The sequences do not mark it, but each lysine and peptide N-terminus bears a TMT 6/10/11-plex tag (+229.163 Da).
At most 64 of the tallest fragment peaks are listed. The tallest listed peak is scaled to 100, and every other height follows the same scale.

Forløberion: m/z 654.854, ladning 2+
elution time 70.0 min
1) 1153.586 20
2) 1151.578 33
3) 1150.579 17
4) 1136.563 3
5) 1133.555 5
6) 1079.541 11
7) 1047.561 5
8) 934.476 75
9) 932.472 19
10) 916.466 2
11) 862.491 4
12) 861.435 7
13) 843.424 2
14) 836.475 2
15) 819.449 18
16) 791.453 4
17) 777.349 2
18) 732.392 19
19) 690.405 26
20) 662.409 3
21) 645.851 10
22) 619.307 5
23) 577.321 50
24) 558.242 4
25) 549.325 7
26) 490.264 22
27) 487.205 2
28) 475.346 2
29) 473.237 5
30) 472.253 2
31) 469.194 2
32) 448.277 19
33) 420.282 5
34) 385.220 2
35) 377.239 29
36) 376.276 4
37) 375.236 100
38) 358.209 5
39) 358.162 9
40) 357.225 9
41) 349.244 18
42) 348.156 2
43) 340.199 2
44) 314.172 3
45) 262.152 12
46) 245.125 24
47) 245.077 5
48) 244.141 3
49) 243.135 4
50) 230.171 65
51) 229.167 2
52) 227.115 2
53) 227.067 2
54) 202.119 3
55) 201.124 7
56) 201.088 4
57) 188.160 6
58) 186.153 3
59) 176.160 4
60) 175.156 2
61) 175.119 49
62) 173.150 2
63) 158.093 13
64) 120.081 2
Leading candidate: FAELEDISR
Certainty: secure
Modified residues: only the fixed ones | Calculated mass: 1307.6924 Da | Bond coverage: 8 of 8 | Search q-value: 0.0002 | Organism: Drosophila melanogaster | Measured neutral mass: 1307.693 Da
Matched peaks:
1) 1153.586 20 "none"
2) 1151.578 33 "none"
3) 1150.579 17 "none"
4) 1136.563 3 "none"
5) 1133.555 5 "none"
6) 1079.541 11 "none"
7) 1047.561 5 "b7"
8) 934.476 75 "b6"
9) 932.472 19 "y8"
10) 916.466 2 "b6-H2O"
11) 862.491 4 "none"
12) 861.435 7 "y7"
13) 843.424 2 "y7-H2O"
14) 836.475 2 "none"
15) 819.449 18 "b5"
16) 791.453 4 "a5"
17) 777.349 2 "none"
18) 732.392 19 "y6"
19) 690.405 26 "b4"
20) 662.409 3 "a4"
21) 645.851 10 "prec-H2O++"
22) 619.307 5 "y5"
23) 577.321 50 "b3"
24) 558.242 4 "none"
25) 549.325 7 "a3"
26) 490.264 22 "y4"
27) 487.205 2 "int. ELED"
28) 475.346 2 "none"
29) 473.237 5 "y4-NH3"
30) 472.253 2 "y4-H2O"
31) 469.194 2 "none"
32) 448.277 19 "b2"
33) 420.282 5 "a2"
34) 385.220 2 "none"
35) 377.239 29 "b1"
36) 376.276 4 "none"
37) 375.236 100 "y3"
38) 358.209 5 "y3-NH3"
39) 358.162 9 "int. LED"
40) 357.225 9 "y3-H2O"
41) 349.244 18 "a1"
42) 348.156 2 "none"
43) 340.199 2 "none"
44) 314.172 3 "int. AEL"
45) 262.152 12 "y2"
46) 245.125 24 "y2-NH3"
47) 245.077 5 "int. ED"
48) 244.141 3 "y2-H2O"
49) 243.135 4 "int. EL"
50) 230.171 65 "cleaved tag"
51) 229.167 2 "none"
52) 227.115 2 "none"
53) 227.067 2 "int. ED-H2O"
54) 202.119 3 "none"
55) 201.124 7 "int. IS"
56) 201.088 4 "int. AE"
57) 188.160 6 "none"
58) 186.153 3 "none"
59) 176.160 4 "none"
60) 175.156 2 "none"
61) 175.119 49 "y1"
62) 173.150 2 "none"
63) 158.093 13 "y1-NH3"
64) 120.081 2 "Imm-F"

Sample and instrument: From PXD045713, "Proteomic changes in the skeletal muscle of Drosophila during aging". This one is from Drosophila melanogaster. Proteolysis: trypsin. Measured on Orbitrap Fusion (HCD).